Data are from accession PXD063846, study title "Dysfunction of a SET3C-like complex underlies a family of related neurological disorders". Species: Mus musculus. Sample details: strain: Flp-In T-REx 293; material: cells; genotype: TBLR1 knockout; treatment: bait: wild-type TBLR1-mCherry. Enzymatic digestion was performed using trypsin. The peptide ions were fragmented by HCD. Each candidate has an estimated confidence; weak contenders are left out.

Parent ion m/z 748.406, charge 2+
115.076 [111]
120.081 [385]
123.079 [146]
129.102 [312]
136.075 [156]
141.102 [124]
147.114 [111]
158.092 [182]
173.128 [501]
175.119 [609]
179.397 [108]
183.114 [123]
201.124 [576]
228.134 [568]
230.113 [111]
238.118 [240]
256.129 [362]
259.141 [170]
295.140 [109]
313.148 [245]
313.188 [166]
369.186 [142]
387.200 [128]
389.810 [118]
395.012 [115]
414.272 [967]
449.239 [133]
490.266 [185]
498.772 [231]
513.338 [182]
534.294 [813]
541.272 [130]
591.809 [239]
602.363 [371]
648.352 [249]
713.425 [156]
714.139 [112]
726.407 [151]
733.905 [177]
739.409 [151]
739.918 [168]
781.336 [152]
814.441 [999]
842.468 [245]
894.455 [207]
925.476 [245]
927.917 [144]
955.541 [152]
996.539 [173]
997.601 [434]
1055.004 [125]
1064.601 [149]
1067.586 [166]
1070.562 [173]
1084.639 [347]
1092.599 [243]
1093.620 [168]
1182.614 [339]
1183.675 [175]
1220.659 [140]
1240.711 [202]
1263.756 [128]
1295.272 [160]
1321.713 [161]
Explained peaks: 147.114 (y1 +K) | 414.272 (y4 +PAV) | 513.338 (y5 +V) | 713.425 (y7 +AE) | 842.468 (y8 +E) | 955.541 (y9 +I) | 1070.562 (y10 +D) | 1183.675 (y11 +L) | 256.129 (b2 +[Acetyl]-NV) | 313.148 (b3 +G) | 541.272 (b5 +LD) | 129.102 (y1-H2O) | 1321.713 (y13-H2O) | 238.118 (b2-H2O) | 295.140 (b3-H2O) | 228.134 (a2) | 739.409 (precursor-H2O²⁺)
Peptide call: [Acetyl]-NVGLDIEAEVPAVK
Est. probability: 65%
Other possibilities: something else - 35%
Precursor neutral mass: 1494.797 Da